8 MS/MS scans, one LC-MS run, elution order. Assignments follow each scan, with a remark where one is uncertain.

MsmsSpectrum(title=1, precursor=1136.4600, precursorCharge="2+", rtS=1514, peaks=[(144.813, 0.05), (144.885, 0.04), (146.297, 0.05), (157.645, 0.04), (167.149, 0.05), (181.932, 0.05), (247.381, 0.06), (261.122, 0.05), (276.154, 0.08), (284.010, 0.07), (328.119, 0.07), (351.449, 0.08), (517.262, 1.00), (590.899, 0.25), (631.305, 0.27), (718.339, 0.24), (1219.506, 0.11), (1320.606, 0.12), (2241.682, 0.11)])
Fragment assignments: 276.154 y2 | 328.119 b3-H2O | 517.262 y5 | 631.305 y6 | 718.339 y7 | 1219.506 y12
Proposed sequence: DTESSSENTTDNNSASNPGSEK as its M+1 isotope
How sure: low, 55%

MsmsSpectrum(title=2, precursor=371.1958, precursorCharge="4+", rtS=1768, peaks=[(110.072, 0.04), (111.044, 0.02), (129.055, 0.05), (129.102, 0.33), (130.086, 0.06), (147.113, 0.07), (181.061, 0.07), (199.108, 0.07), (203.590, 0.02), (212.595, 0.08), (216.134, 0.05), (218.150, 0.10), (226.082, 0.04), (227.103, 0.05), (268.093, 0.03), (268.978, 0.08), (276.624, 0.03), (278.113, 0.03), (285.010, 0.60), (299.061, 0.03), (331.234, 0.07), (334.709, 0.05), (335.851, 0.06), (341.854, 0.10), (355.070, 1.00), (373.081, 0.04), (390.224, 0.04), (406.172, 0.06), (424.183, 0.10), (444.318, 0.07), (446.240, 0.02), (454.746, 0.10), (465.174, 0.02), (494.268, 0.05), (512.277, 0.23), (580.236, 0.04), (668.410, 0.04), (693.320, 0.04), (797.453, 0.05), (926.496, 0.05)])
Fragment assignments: 110.072 immonium H | 129.102 y1-H2O | 130.086 y1-NH3 | 147.113 y1 | 218.150 y2 | 226.082 b2-H2O | 331.234 y3 | 334.709 y6++ | 341.854 y9+++ | 390.224 y7-H2O++ | 444.318 y4 | 454.746 y8-H2O++ | 512.277 y9++ | 580.236 internal PEESH | 668.410 y6 | 693.320 internal PEESHL | 797.453 y7 | 926.496 y8
Proposed sequence: ENSKPEESHLLAK
How sure: high, 99%
Explained intensity: 37%
Species: Homo sapiens

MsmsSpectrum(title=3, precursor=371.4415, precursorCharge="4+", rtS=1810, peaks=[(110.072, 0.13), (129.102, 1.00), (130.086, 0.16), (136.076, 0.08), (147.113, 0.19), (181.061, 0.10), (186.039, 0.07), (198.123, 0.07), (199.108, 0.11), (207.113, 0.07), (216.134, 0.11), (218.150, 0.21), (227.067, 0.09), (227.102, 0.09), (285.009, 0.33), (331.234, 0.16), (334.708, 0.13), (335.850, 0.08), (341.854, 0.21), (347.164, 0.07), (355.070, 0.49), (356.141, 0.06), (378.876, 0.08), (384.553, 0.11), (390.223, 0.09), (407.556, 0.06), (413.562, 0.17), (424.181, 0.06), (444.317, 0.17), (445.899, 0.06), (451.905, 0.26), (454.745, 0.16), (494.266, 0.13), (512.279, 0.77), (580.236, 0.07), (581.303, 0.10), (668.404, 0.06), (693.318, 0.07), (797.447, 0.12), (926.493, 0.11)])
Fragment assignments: 110.072 immonium H | 129.102 y1-H2O | 130.086 y1-NH3 | 147.113 y1 | 198.123 internal SK-H2O | 199.108 internal PE-CO | 216.134 internal SK | 218.150 y2 | 227.067 b2-H2O | 227.102 internal PE | 331.234 y3 | 334.708 y6++ | 341.854 y9+++ | 384.553 y10+++ | 390.223 y7-H2O++ | 413.562 y11+++ | 444.317 y4 | 451.905 y12+++ | 454.745 y8-H2O++ | 512.279 y9++ | 580.236 internal PEESH | 668.404 y6 | 693.318 internal PEESHL | 797.447 y7 | 926.493 y8
Proposed sequence: EN(deam)SKPEESHLLAK
How sure: high, 99%
Explained intensity: 72%
Species: Homo sapiens

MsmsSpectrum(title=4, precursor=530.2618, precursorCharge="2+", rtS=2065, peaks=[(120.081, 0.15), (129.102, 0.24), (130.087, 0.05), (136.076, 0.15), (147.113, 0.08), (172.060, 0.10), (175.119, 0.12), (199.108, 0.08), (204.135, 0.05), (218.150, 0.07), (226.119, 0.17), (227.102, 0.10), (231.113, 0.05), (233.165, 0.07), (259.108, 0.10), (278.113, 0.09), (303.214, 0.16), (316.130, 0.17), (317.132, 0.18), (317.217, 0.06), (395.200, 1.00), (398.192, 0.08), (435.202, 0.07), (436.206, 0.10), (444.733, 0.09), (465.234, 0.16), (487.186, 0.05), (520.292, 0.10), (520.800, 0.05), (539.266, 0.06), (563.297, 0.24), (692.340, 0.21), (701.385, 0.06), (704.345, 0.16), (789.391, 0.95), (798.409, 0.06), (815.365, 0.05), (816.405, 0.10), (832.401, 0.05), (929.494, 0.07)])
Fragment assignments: 172.060 b1 | 175.119 y1 | 199.108 internal PE-CO | 227.102 internal PE | 303.214 y2 | 395.200 y6++ | 444.733 y7++ | 487.186 internal PEME | 563.297 y4 | 692.340 y5 | 789.391 y6
Proposed sequence: (ac)-EVPEMEKR
How sure: high, 99%
Explained intensity: 52%
Species: Homo sapiens

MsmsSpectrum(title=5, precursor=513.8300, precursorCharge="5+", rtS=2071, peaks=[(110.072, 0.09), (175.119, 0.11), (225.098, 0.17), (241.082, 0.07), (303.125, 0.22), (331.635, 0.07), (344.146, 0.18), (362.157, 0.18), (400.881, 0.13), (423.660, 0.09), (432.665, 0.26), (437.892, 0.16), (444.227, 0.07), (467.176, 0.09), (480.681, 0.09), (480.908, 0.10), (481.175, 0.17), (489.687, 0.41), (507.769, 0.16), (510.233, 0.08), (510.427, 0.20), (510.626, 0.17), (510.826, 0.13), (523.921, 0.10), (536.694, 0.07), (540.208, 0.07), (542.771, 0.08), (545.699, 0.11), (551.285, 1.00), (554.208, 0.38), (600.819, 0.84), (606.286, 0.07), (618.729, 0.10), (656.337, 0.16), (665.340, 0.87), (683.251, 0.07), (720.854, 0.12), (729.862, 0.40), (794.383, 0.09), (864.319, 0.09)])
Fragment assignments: 110.072 immonium H | 175.119 y1 | 225.098 b2 | 303.125 b5++ | 331.635 b6++ | 344.146 b3-H2O | 362.157 b3 | 400.881 y10+++ | 423.660 b8-H2O++ | 432.665 b8++ | 480.681 b9-H2O++ | 481.175 b9-NH3++ | 489.687 b9++ | 507.769 y8++ | 510.233 parent-H2O^5 | 510.427 parent-NH3^5 | 510.626 parent-NH3^5 isotope | 510.826 parent-NH3^5 2nd isotope | 542.771 y9-NH3++ | 545.699 b10-NH3++ | 551.285 y9++ | 554.208 b10++ | 600.819 y10++ | 606.286 y15+++ | 618.729 b11++ | 656.337 y11-H2O++ | 665.340 y11++ | 683.251 b12++ | 720.854 y12-H2O++ | 729.862 y12++ | 794.383 y13++ | 864.319 b8
Proposed sequence: SHHQDGSDNEEEVSKRYGGFMR
How sure: high, 99%
Explained intensity: 91%
Species: Homo sapiens

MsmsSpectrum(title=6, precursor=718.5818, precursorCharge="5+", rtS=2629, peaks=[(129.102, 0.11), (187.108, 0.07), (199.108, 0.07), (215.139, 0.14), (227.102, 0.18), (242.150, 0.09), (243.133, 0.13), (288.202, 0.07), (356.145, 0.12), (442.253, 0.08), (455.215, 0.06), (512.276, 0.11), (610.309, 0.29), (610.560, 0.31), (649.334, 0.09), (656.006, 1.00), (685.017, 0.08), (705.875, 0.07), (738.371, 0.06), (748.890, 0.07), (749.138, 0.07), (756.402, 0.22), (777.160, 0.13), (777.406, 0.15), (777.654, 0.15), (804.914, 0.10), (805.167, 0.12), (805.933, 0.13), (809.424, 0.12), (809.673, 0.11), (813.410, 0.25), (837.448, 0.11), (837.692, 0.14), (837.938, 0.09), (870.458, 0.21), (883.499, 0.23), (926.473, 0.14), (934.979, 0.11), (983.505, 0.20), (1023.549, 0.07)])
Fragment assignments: 129.102 y1-H2O | 215.139 a2 | 243.133 b2 | 512.276 y9++ | 738.371 y20+++ | 813.410 b22+++ | 926.473 y25+++ | 1023.549 y9
Proposed sequence: ELLQLSKPELPQDGTSTLREN(deam)SKPEESHLLAK
How sure: very low, 25%
Alternative assignments: ELLQ(deam)LSKPELPQDGTSTLRENSKPEESHLLAK (very low, 15%); ELLQLSKPELPQ(deam)DGTSTLRENSKPEESHLLAK (very low, 15%); ELLQLSKPELPQDGTSTLRENSKPEESHLLAK as its M+1 isotope (very low, 5%)

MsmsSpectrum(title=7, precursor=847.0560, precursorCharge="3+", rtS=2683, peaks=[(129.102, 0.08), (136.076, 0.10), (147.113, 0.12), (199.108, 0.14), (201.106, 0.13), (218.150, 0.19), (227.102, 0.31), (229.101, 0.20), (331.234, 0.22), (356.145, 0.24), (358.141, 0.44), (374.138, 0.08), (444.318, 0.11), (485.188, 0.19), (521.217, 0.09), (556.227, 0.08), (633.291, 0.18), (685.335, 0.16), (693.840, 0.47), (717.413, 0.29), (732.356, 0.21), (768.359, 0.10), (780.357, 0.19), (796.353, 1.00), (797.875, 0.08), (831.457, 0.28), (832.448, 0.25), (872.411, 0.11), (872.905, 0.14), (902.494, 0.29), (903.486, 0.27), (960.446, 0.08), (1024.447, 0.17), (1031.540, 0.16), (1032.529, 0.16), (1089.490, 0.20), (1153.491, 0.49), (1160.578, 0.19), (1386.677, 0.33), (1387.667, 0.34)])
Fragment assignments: 129.102 y1-H2O | 136.076 immonium Y | 147.113 y1 | 199.108 internal EP-CO | 201.106 internal PM-CO | 218.150 y2 | 227.102 internal EP | 229.101 internal PM | 331.234 y3 | 356.145 internal EPE | 358.141 internal PME | 374.138 b3-NH3 | 444.318 y4 | 485.188 internal EPEE | 556.227 internal PEEEA | 633.291 b5 | 693.840 y13++ | 717.413 y7 | 732.356 b6-CH4SO | 768.359 a6 | 796.353 b6 | 831.457 y8 | 872.411 y16++ | 872.905 y16++ isotope | 902.494 y9 | 960.446 b8-CH4SO | 1024.447 b8 | 1031.540 y10 | 1089.490 b9-CH4SO | 1153.491 b9 | 1160.578 y11 | 1386.677 y13
Proposed sequence: KM(ox)DELYPMEPEEEANGSEILAK
How sure: high, 99%
Explained intensity: 83%
Species: Homo sapiens

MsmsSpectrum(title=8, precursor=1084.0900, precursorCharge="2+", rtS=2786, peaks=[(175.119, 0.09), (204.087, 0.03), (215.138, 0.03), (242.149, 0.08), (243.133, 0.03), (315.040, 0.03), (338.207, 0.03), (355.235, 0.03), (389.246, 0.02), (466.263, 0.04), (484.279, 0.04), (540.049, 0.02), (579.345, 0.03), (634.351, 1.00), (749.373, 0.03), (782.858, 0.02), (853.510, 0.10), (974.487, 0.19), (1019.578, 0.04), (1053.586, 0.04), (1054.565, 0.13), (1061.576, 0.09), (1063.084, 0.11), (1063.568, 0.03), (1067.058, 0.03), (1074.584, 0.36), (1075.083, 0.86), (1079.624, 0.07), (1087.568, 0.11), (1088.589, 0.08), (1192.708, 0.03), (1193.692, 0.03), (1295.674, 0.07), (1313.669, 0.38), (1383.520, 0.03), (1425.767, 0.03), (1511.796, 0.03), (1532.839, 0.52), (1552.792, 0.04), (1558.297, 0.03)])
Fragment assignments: 175.119 y1 | 215.138 a2 | 242.149 internal LQ | 243.133 b2 | 338.207 b3-H2O | 355.235 internal LLQ | 389.246 y3 | 466.263 b4-H2O | 484.279 b4 | 579.345 b5-H2O | 634.351 y6 | 749.373 y7 | 974.487 y9 | 1019.578 y18++ | 1063.568 b9-NH3 | 1075.083 parent-H2O++ | 1087.568 y10 | 1193.692 b10 | 1295.674 y12-H2O | 1313.669 y12 | 1552.792 y14-H2O
Proposed sequence: ELLQLSK(ac)PELPQDGTSTLR
How sure: high, 99%
Explained intensity: 64%
Species: Homo sapiens

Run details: The specimen is from Homo sapiens. The digest was prepared with trypsin. Fragmentation was carried out by HCD.